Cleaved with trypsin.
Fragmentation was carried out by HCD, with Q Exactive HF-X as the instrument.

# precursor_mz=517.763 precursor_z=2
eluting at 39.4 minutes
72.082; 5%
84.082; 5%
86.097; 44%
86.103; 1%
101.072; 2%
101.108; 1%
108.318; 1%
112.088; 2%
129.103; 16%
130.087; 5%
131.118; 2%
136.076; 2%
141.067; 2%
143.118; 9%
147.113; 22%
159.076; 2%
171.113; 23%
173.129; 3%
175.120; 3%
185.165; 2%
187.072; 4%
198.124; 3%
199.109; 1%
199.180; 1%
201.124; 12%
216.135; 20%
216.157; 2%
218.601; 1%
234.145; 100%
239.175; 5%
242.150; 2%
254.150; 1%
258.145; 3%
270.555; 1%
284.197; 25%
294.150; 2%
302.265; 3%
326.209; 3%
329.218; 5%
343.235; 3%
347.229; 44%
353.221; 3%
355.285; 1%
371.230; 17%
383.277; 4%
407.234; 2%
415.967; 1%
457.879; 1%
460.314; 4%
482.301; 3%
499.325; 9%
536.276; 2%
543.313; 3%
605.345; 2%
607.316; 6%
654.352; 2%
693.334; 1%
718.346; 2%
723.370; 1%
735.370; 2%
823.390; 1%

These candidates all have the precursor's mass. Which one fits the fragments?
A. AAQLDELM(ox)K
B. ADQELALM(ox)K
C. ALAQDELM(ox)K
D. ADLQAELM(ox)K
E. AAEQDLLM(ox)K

Select D (ADLQAELM(ox)K).

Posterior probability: 99%
Explained peaks:
84.08	K-NH3 immonium
86.10	L/I immonium
101.07	Q immonium
101.11	K immonium
129.10	y1-H2O
130.09	y1-NH3
147.11	y1
159.08	a2
187.07	b2
294.15	y2
343.24	y3-CH4SO
407.23	y3
536.28	y4
543.31	y5-CH4SO
607.32	y5
718.35	y6-NH3
723.37	b7-H2O
735.37	y6